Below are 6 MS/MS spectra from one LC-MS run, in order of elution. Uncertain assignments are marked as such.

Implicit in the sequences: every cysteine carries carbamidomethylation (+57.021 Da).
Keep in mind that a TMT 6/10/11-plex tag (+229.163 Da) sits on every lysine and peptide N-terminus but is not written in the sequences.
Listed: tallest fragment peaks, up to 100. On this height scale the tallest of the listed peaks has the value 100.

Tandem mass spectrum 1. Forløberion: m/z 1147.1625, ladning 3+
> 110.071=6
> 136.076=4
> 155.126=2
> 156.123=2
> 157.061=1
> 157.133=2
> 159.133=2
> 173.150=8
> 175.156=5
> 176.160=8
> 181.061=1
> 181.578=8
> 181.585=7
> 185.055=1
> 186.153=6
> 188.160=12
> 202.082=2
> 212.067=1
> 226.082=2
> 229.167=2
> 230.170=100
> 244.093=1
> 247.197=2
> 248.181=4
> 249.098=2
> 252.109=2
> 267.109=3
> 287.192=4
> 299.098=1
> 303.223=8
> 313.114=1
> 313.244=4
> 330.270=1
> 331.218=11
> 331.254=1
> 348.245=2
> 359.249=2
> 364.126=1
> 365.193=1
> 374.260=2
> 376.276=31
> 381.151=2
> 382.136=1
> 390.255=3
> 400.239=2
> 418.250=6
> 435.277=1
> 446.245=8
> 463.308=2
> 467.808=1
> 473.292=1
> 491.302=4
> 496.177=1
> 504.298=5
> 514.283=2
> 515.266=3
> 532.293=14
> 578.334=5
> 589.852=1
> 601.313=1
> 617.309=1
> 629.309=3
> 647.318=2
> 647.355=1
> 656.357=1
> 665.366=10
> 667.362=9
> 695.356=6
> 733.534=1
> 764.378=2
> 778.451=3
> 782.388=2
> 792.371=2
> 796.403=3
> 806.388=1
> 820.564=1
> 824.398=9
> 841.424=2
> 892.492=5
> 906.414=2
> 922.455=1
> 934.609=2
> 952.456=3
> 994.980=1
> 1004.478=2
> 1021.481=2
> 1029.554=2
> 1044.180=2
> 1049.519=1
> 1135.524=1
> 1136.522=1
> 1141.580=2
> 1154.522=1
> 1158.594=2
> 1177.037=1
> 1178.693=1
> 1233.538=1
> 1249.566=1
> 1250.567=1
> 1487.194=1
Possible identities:
  TSNYEQS(ph)NNT(ph)NS(ph)KDEHNISSDK	98%
Formula: C123[13C]12H217N35[15N]3O60P3
Share of listed intensity explained: 64%
Backbone bonds with an ion: 14 of 21
Protein: Zinc finger protein, putative (PF3D7_0308100, O77322)
Residues: 1049-1070
Protein's organism: Plasmodium falciparum
Interpreted peaks: 110.071 is Imm-H, 136.076 is Imm-Y, 230.170 is whole tag, 303.223 is a1, 331.218 is b1, 359.249 is y1-NH3, 364.126 is int(DEH-H2O), 365.193 is int(HNI), 376.276 is y1, 381.151 is int(EHN), 382.136 is int(DEH), 390.255 is a2, 400.239 is b2-H2O, 418.250 is b2, 473.292 is y2-H2O, 491.302 is y2, 496.177 is int(DEHN), 504.298 is a3, 514.283 is b3-H2O, 515.266 is b3-NH3, 532.293 is b3, 578.334 is y3, 647.355 is y4-H2O, 665.366 is y4, 667.362 is a4, 695.356 is b4, 778.451 is y5, 796.403 is a5, 806.388 is b5-H2O, 824.398 is b5, 892.492 is y6, 952.456 is b6, 1021.481 is b7-H3PO4, 1029.554 is y7, 1135.524 is b8-H3PO4, 1136.522 is b8-H3PO4 13C, 1158.594 is y8, 1249.566 is b9-H3PO4, 1250.567 is b9-H3PO4 13C

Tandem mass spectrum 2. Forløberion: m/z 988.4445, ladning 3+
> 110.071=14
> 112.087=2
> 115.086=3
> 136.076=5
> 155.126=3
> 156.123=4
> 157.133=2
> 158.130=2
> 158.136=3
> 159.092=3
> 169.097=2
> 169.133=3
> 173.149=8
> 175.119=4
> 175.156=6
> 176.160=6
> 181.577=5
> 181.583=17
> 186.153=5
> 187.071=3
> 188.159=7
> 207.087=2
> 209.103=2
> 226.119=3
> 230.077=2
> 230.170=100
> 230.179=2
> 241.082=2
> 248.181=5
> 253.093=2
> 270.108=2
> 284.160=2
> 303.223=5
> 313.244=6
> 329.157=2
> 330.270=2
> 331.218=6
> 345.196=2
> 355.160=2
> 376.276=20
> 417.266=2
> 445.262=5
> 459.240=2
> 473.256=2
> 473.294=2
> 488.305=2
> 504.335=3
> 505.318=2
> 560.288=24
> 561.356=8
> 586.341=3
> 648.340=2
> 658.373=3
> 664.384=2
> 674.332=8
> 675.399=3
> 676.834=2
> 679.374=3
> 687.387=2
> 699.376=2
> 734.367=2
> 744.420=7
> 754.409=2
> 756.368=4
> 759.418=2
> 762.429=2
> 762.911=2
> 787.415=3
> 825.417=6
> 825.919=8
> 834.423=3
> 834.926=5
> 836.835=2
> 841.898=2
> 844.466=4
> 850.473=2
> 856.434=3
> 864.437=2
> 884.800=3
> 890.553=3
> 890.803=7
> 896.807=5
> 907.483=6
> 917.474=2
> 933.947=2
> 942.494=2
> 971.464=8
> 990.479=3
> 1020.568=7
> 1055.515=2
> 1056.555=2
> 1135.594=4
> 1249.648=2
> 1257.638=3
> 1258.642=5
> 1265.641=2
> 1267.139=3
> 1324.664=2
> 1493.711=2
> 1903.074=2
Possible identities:
  TNDNLS(ph)DKS(ph)HDIYS(ph)NGQK	99%
Formula: C107[13C]12H193N29[15N]3O49P3
Share of listed intensity explained: 49%
Backbone bonds with an ion: 9 of 17
Protein: Uncharacterized protein (PF3D7_1114900, Q8IIL3)
Residues: 349-366
Protein's organism: Plasmodium falciparum
Interpreted peaks: 110.071 is Imm-H, 136.076 is Imm-Y, 230.170 is whole tag, 303.223 is a1, 331.218 is b1, 376.276 is y1, 417.266 is a2, 445.262 is b2, 504.335 is y2, 560.288 is b3, 561.356 is y3, 658.373 is y4-NH3, 674.332 is b4, 675.399 is y4, 744.420 is y5-H3PO4, 759.418 is a5, 787.415 is b5, 856.434 is b6-H3PO4, 907.483 is y6-H3PO4, 971.464 is b7-H3PO4, 1020.568 is y7-H3PO4, 1135.594 is y8-H3PO4

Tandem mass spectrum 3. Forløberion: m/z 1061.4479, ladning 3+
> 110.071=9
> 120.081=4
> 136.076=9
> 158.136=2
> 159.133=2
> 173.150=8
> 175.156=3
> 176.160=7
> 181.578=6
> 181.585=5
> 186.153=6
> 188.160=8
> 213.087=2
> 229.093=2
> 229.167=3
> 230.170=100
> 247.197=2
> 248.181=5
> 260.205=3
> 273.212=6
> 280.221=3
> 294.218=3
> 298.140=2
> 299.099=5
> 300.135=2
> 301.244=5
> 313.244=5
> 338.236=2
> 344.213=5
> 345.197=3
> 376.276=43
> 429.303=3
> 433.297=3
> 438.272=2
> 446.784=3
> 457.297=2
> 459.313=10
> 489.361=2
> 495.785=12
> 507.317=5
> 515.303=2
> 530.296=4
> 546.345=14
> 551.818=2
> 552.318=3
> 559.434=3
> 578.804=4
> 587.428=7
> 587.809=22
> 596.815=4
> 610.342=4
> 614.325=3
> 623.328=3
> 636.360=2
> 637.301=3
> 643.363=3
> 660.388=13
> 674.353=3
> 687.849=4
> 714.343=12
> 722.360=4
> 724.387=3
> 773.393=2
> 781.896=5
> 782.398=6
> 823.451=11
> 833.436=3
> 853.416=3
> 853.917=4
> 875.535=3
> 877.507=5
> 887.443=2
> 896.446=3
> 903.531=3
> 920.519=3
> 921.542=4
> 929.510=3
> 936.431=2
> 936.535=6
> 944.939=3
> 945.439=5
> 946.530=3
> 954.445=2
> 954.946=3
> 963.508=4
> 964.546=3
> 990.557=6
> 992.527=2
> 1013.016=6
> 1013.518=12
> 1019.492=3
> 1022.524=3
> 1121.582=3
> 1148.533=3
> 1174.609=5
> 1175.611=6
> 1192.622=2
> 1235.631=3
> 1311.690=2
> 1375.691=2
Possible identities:
  KSSNDS(ph)DAES(ph)FNS(ph)DLYNSM(ox)K	55%
  KSSNDS(ph)DAESFNS(ph)DLY(ph)NSM(ox)K	5%
Interpreted peaks, assuming the first: 120.081 is Imm-F, 136.076 is Imm-Y, 230.170 is whole tag, 294.218 is b1++, 376.276 is y1, 438.272 is b4++, 459.313 is y2-CH4SO, 495.785 is b5++, 530.296 is b6-H3PO4++, 546.345 is y3-CH4SO, 559.434 is a1, 587.428 is b1, 587.809 is b7-H3PO4++, 610.342 is y3, 623.328 is b8-H3PO4++, 660.388 is y4-CH4SO, 687.849 is b9-H3PO4++, 724.387 is y4, 823.451 is y5-CH4SO, 875.535 is b4, 887.443 is y5, 936.535 is y6-CH4SO, 990.557 is b5, 1174.609 is b7-H3PO4, 1175.611 is b7-H3PO4 13C

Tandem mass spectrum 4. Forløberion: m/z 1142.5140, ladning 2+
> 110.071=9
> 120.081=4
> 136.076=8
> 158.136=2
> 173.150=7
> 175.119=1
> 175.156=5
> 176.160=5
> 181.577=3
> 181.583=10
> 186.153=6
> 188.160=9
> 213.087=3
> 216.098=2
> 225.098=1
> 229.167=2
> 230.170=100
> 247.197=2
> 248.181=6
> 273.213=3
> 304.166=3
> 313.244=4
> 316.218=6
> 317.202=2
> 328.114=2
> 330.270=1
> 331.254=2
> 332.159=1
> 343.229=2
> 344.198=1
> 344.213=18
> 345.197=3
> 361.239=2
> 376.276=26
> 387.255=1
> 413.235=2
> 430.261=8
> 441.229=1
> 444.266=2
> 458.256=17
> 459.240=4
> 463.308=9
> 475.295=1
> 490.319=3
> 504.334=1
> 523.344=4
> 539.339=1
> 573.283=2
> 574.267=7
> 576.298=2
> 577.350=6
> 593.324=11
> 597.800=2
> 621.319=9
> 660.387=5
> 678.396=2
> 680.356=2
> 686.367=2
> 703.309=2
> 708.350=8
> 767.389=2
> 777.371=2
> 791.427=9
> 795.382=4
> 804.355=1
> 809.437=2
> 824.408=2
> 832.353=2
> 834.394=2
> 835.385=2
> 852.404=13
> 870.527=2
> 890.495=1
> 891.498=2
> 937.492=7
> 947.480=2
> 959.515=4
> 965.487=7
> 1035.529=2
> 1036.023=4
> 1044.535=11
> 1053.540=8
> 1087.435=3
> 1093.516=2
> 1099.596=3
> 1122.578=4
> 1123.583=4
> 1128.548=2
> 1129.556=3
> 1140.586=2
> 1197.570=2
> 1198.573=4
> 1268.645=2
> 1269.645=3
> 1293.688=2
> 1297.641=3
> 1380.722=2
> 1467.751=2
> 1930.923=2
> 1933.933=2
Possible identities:
  NNYSSGIYS(ph)VMT(ph)NSK at M+1	95%
Formula: C86[13C]8H151N21[15N]2O36P2S
Share of listed intensity explained: 59%
Backbone bonds with an ion: 11 of 14
Protein: Splicing factor 3B subunit 2, putative (PF3D7_1461600, Q8IKL7)
Residues: 498-512
Protein's organism: Plasmodium falciparum
Interpreted peaks: 136.076 is Imm-Y, 230.170 is whole tag, 316.218 is a1, 344.213 is b1, 376.276 is y1, 430.261 is a2, 441.229 is b2-NH3, 458.256 is b2, 463.308 is y2, 577.350 is y3, 593.324 is a3, 621.319 is b3, 660.387 is y4-H3PO4, 680.356 is a4, 708.350 is b4, 767.389 is a5, 777.371 is b5-H2O, 791.427 is y5-H3PO4, 795.382 is b5, 824.408 is a6, 834.394 is b6-H2O, 835.385 is b6-NH3, 852.404 is b6, 890.495 is y6-H3PO4, 891.498 is y6-H3PO4 13C, 937.492 is a7, 947.480 is b7-H2O, 965.487 is b7, 1128.548 is b8, 1129.556 is b8 13C, 1197.570 is b9-H3PO4, 1198.573 is b9-H3PO4 13C

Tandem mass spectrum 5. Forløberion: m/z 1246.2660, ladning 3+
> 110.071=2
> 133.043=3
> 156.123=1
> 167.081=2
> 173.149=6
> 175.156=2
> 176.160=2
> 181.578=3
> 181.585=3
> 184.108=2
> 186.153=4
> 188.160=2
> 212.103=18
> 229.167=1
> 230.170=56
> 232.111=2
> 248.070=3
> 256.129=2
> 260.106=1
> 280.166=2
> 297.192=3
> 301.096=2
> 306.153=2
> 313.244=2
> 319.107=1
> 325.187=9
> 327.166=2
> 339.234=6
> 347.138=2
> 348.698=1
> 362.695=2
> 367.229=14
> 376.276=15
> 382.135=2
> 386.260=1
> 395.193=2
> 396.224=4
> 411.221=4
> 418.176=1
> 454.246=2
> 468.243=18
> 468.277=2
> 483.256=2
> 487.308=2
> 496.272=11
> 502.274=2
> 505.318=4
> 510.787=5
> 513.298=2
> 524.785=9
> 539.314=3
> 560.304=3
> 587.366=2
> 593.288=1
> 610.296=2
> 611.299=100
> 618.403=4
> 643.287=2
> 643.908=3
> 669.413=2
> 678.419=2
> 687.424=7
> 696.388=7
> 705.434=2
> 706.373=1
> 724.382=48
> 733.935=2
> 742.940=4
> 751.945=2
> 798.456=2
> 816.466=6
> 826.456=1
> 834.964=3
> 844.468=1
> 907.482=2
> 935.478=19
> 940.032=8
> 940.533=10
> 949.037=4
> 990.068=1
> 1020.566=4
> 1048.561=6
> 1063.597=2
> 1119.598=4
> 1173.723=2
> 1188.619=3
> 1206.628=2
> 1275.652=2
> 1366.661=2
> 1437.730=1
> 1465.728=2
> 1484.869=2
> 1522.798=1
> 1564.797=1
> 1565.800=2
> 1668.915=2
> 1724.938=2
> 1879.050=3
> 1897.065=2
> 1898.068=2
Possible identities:
  HEDIPNIASCVVPLS(ph)DES(ph)LKES(ph)LEK	90%
Formula: C144[13C]12H260N34[15N]3O59P3S
Share of listed intensity explained: 78%
Backbone bonds with an ion: 15 of 24
Interpreted peaks: 110.071 is Imm-H, 133.043 is Imm-C(cam), 184.108 is int(PN-CO), 212.103 is int(PN), 230.170 is whole tag, 232.111 is int(CV-CO), 248.070 is int(SC), 260.106 is int(CV), 301.096 is int(ASC-H2O), 306.153 is b3++, 319.107 is int(ASC), 325.187 is int(IPN), 339.234 is a1, 347.138 is int(SCV), 362.695 is b4++, 367.229 is b1, 376.276 is y1, 396.224 is int(PNIA), 411.221 is b5++, 418.176 is int(ASCV), 468.243 is b6++, 468.277 is a2, 483.256 is int(PNIAS), 487.308 is y2-H2O, 496.272 is b2, 505.318 is y2, 524.785 is b7++, 560.304 is b8++, 587.366 is y6-H3PO4++, 593.288 is b3-H2O, 611.299 is b3, 618.403 is y3, 643.287 is int(PNIASC), 643.908 is y7-H3PO4++, 687.424 is y4-H3PO4, 696.388 is a4, 706.373 is b4-H2O, 724.382 is b4, 816.466 is y5-H3PO4, 907.482 is a6, 935.478 is b6, 1020.566 is a7, 1048.561 is b7, 1119.598 is b8, 1173.723 is y6-H3PO4, 1188.619 is b9-H2O, 1206.628 is b9, 1366.661 is b10, 1437.730 is a11, 1465.728 is b11, 1564.797 is b12, 1565.800 is b12 13C

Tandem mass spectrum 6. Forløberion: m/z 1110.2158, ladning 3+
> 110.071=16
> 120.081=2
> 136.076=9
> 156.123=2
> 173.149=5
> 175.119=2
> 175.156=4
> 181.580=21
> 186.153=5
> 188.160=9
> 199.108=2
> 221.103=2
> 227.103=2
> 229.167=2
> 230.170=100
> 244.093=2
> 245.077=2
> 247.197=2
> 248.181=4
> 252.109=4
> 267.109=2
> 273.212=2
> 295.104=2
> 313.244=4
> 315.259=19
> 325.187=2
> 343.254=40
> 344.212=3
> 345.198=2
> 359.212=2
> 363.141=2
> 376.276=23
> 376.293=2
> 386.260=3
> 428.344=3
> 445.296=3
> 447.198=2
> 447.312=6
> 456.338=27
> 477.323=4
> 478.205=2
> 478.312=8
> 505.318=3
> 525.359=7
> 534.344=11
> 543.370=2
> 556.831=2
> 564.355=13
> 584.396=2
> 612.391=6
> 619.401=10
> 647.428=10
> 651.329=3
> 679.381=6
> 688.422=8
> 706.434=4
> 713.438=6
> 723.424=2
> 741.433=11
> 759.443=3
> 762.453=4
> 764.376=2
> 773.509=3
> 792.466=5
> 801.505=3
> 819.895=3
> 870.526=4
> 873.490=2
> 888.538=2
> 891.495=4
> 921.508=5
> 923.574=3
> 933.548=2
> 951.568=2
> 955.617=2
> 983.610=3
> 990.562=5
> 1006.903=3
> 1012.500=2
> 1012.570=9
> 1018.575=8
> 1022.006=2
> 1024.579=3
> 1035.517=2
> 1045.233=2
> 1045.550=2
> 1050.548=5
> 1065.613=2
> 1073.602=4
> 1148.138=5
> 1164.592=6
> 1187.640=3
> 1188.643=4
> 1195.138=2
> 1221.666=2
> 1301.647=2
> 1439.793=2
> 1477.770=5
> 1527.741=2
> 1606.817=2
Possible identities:
  LLSS(ph)EPINS(ph)NEIKNT(ph)VEDISAK	75%
  LLS(ph)SEPINS(ph)NEIKNT(ph)VEDISAK	5%
Interpreted peaks, assuming the first: 230.170 is whole tag, 315.259 is a1, 325.187 is int(PIN), 343.254 is b1, 376.276 is y1, 428.344 is a2, 447.312 is y2, 456.338 is b2, 525.359 is b3-H2O, 534.344 is y3, 543.370 is b3, 612.391 is b4-H3PO4, 647.428 is y4, 741.433 is b5-H3PO4, 762.453 is y5, 873.490 is y6-H2O, 891.495 is y6, 951.568 is b7-H3PO4, 990.562 is y7, 1065.613 is b8-H3PO4, 1073.602 is y8-H3PO4, 1187.640 is y9-H3PO4, 1188.643 is y9-H3PO4 13C

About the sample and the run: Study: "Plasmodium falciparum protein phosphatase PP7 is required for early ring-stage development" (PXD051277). The sample under study is from Plasmodium falciparum 3D7. Experimental condition: strain: 3D7 DiCre PP7-HA:loxP; material: schizonts (saponin-lysed parasite pellet); medium: RPMI 1640 with Albumax II in human erythrocytes; extract: SMOAC phosphopeptide enrichment, basic reversed-phase fractionation; tmt channels: vehicle (DMSO) vs rapamycin-induced PP7 disruption, 5 each; fraction: fraction 4. The peptides come from proteins digested with trypsin. Fragmentation was carried out by HCD, with Orbitrap Eclipse as the instrument.